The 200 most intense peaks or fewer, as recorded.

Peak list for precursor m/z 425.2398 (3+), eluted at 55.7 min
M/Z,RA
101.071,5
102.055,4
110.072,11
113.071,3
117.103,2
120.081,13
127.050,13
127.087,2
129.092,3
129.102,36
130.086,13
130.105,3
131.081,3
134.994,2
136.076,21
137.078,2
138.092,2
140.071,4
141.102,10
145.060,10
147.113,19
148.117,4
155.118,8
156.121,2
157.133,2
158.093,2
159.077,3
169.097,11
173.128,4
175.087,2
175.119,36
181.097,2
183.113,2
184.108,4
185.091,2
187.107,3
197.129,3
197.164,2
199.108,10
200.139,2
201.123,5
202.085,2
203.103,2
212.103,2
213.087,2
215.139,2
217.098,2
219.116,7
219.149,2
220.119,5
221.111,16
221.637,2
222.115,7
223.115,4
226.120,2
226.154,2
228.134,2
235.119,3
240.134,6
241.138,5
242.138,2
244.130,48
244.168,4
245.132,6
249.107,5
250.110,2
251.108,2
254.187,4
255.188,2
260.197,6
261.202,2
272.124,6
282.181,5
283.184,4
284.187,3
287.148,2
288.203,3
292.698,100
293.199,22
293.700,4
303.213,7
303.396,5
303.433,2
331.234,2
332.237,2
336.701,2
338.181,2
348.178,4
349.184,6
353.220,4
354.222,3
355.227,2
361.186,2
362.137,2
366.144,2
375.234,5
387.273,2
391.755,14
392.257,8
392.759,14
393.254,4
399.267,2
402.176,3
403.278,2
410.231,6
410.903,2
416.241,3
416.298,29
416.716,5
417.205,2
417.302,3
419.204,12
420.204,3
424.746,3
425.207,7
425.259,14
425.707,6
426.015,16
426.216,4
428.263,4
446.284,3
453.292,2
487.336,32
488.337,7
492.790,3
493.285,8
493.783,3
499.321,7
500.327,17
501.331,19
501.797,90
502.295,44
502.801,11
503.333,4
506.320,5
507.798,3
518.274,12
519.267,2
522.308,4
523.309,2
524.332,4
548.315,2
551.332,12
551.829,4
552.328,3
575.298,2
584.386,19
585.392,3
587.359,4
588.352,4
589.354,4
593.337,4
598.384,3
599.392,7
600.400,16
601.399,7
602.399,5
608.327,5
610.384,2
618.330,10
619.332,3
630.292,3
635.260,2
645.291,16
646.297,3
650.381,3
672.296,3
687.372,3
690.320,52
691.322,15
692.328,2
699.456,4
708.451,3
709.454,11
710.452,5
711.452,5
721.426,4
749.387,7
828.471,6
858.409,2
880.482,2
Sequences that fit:
1. (cam)-DVFRDPALKR, probability 90%
Mods: carbamidomethylation on the N-terminus
Calculated monoisotopic mass: 1272.6939 Da
Share of listed intensity explained: 49%
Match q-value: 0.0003
Source protein: Large ribosomal subunit protein eL27 (RPL27, P61353)
Position in protein: 99-108
Stretches of unproven order: none
Assignments:
y5^2+ 292.698
y8^2+ 501.797
b5 690.320
a2 244.130
y8^2+ 13C 502.295
y1 175.119
y4 487.336
y3 416.298
y5^2+ 13C 293.199
y5 584.386
b5 13C 691.322
immonium F 120.081
internal FRD 419.204
y9^2+ 551.332
internal VFRD 518.274
y8^2+ 13C2 502.801
internal PA 169.097
internal PA-CO 141.102
a1 145.060
y8-NH3^2+ 493.285
y4 13C 488.337
y2 303.213
b2 272.124
a2 13C 245.132
internal PAL 282.181
y7^2+ 428.263
y4^2+ 244.168
y5^2+ 13C2 293.700
y9^2+ 13C 551.829
y3 13C 417.302
y5 13C 585.392
y8-H2O^2+ 492.790
y8-NH3^2+ 13C 493.783
internal FRD 13C 420.204
y9^2+ 13C2 552.328
b5 13C2 692.328
internal DP-CO 185.091
internal DP 213.087
b4 575.298
y1-NH3 158.093
y3-NH3^2+ 200.139
b7 858.409
y3-NH3 399.267

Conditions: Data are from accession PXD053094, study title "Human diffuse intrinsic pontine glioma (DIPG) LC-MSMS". The sample was taken from Homo sapiens. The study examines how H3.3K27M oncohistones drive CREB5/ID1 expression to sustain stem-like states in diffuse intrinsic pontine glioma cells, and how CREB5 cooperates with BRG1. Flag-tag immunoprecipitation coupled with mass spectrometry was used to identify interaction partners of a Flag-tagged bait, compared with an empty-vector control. The sample: material: anti-Flag immunoprecipitate from whole-cell lysate; extract: Flag affinity pull-down, SDS-PAGE gel bands. Proteolysis was carried out with trypsin. Instrument: Q Exactive HF, HCD.